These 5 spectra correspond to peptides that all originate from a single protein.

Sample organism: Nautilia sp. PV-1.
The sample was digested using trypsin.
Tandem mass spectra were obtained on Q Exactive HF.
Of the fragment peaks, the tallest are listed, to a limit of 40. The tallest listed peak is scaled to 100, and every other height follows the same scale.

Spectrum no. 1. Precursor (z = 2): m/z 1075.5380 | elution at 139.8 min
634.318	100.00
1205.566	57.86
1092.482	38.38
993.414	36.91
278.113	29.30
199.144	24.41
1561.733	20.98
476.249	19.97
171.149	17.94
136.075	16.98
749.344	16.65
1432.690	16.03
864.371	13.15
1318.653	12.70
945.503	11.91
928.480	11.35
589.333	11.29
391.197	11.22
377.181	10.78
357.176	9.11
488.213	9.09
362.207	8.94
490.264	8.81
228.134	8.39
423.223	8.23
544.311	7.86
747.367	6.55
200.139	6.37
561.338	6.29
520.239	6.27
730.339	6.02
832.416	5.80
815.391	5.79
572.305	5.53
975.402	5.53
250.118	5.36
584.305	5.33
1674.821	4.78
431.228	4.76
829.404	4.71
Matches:
  VVYNIENILVEDDPNFEK - 0.99
Ion assignments:
634.318	100.00 y5+
1205.566	57.86 y10+
1092.482	38.38 y9+
993.414	36.91 y8+
278.113	29.30 internal YN
199.144	24.41 b2+
1561.733	20.98 y13+
476.249	19.97 b4+
171.149	17.94 a2+
136.075	16.98 imm Y
749.344	16.65 y6+
1432.690	16.03 y12+
864.371	13.15 y7+
1318.653	12.70 y11+
945.503	11.91 b8+
928.480	11.35 b8-NH3+
589.333	11.29 b5+
391.197	11.22 internal YNI
377.181	10.78 internal VYN
357.176	9.11 internal NIE
488.213	9.09 internal PNFE
362.207	8.94 b3+
490.264	8.81 internal VYNI
228.134	8.39 internal NI
423.223	8.23 y3+
544.311	7.86 ?
747.367	6.55 ?
200.139	6.37 internal NI-CO
561.338	6.29 a5+
520.239	6.27 y4-NH3+
730.339	6.02 ?
832.416	5.80 b7+
815.391	5.79 b7-NH3+
572.305	5.53 b5-NH3+
975.402	5.53 y8-H2O+
250.118	5.36 internal YN-CO
584.305	5.33 ?
1674.821	4.78 y14+
431.228	4.76 ?
829.404	4.71 y14-NH3++

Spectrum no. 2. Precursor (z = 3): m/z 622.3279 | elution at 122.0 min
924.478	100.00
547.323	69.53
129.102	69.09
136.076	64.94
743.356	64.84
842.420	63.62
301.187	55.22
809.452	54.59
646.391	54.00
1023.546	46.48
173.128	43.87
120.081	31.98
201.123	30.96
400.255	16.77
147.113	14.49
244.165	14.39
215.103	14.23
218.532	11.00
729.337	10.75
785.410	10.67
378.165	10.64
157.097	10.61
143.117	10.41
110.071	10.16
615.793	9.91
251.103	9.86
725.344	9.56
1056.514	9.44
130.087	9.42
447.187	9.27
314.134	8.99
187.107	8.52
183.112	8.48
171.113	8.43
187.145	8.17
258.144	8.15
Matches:
  IKEGDEAVVDYVFVGPK - 0.99
Ion assignments:
924.478	100.00 y8+
547.323	69.53 y5+
129.102	69.09 y1-H2O+
136.076	64.94 imm Y
743.356	64.84 b7+
842.420	63.62 b8+
301.187	55.22 y3+
809.452	54.59 y7+
646.391	54.00 y6+
1023.546	46.48 y9+
173.128	43.87 ?
120.081	31.98 imm F
201.123	30.96 ?
400.255	16.77 y4+
147.113	14.49 y1+
244.165	14.39 y2+
215.103	14.23 internal VD
218.532	11.00 ?
729.337	10.75 ?
785.410	10.67 ?
378.165	10.64 internal VDY
157.097	10.61 internal VG
143.117	10.41 internal AV-CO
110.071	10.16 ?
615.793	9.91 ?
251.103	9.86 ?
725.344	9.56 b7-H2O+
1056.514	9.44 b10+
130.087	9.42 y1-NH3+
447.187	9.27 ?
314.134	8.99 ?
187.107	8.52 internal VD-CO
183.112	8.48 ?
171.113	8.43 internal AV
187.145	8.17 ?
258.144	8.15 internal KE

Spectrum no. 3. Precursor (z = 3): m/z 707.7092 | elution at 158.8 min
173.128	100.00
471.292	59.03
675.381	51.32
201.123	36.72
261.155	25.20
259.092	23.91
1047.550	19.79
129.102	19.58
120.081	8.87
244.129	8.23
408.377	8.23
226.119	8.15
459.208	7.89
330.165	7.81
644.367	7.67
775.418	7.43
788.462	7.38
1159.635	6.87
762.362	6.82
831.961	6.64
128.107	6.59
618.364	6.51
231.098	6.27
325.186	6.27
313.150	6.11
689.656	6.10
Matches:
  SLEEIFDKLEEIGFPLNK - 0.99
Ion assignments:
173.128	100.00 a2+
471.292	59.03 y4+
675.381	51.32 y6+
201.123	36.72 b2+
261.155	25.20 y2+
259.092	23.91 internal EE
1047.550	19.79 ?
129.102	19.58 y1-H2O+
120.081	8.87 imm F
244.129	8.23 y2-NH3+
408.377	8.23 ?
226.119	8.15 ?
459.208	7.89 b4+
330.165	7.81 b3+
644.367	7.67 y11++
775.418	7.43 y13++
788.462	7.38 y7+
1159.635	6.87 y10+
762.362	6.82 ?
831.961	6.64 y14++
128.107	6.59 ?
618.364	6.51 y5+
231.098	6.27 internal EE-CO
325.186	6.27 internal PLN
313.150	6.11 ?
689.656	6.10 ?

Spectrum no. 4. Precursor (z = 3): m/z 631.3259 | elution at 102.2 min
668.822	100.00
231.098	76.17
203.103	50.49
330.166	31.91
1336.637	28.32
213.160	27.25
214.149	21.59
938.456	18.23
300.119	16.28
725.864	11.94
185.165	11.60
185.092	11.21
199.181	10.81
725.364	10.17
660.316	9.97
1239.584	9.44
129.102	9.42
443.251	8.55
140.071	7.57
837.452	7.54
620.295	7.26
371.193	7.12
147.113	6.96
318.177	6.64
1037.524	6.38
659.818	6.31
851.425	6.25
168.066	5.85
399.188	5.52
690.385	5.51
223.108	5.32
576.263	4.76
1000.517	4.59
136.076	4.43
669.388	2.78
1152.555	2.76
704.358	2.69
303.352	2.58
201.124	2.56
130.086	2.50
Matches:
  TEVLIPSDVSFKEEGNK - 0.99
Ion assignments:
668.822	100.00 y12++
231.098	76.17 b2+
203.103	50.49 a2+
330.166	31.91 b3+
1336.637	28.32 y12+
213.160	27.25 internal VL
214.149	21.59 ?
938.456	18.23 y8+
300.119	16.28 internal PSD
725.864	11.94 y13++ iso1
185.165	11.60 internal VL-CO
185.092	11.21 internal PS
199.181	10.81 ?
725.364	10.17 y13++
660.316	9.97 y12-NH3++
1239.584	9.44 y11+
129.102	9.42 y1-H2O+
443.251	8.55 b4+
140.071	7.57 ?
837.452	7.54 ?
620.295	7.26 y11++
371.193	7.12 ?
147.113	6.96 y1+
318.177	6.64 y3+
1037.524	6.38 y9+
659.818	6.31 y12-H2O++
851.425	6.25 y7+
168.066	5.85 ?
399.188	5.52 internal PSDV
690.385	5.51 ?
223.108	5.32 ?
576.263	4.76 y5+
1000.517	4.59 ?
136.076	4.43 ?
669.388	2.78 ?
1152.555	2.76 y10+
704.358	2.69 y6+
303.352	2.58 ?
201.124	2.56 ?
130.086	2.50 y1-NH3+

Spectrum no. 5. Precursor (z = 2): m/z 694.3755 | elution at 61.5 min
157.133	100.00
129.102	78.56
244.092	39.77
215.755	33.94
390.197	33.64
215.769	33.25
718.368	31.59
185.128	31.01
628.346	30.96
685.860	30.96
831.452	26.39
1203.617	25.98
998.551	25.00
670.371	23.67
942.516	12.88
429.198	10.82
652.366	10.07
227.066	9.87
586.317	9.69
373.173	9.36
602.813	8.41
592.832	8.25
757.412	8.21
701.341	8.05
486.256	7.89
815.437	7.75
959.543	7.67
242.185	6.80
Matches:
  AIEDKLSQLKEN - 0.99
Ion assignments:
157.133	100.00 a2+
129.102	78.56 ?
244.092	39.77 y2-H2O+
215.755	33.94 ?
390.197	33.64 y3+
215.769	33.25 ?
718.368	31.59 y6+
185.128	31.01 b2+
628.346	30.96 b11++
685.860	30.96 p-NH3++
831.452	26.39 y7+
1203.617	25.98 y10+
998.551	25.00 b9+
670.371	23.67 b6+
942.516	12.88 y8-NH3+
429.198	10.82 b4+
652.366	10.07 b6-H2O+
227.066	9.87 ?
586.317	9.69 ?
373.173	9.36 y3-NH3+
602.813	8.41 ?
592.832	8.25 ?
757.412	8.21 b7+
701.341	8.05 y6-NH3+
486.256	7.89 y4-NH3+
815.437	7.75 ?
959.543	7.67 y8+
242.185	6.80 internal KL

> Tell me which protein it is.
DNA-directed RNA polymerase subunit alpha (rpoA, B9L6T7, Nautilia profundicola).

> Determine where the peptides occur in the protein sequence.
TEVLIPSDVSFKEEGNK (6-22), IKEGDEAVVDYVFVGPK (91-107), VVYNIENILVEDDPNFEK (176-193), SLEEIFDKLEEIGFPLNK (293-310), AIEDKLSQLKEN (319-330).

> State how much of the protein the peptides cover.
They account for 82 of the protein's 330 residues (25%).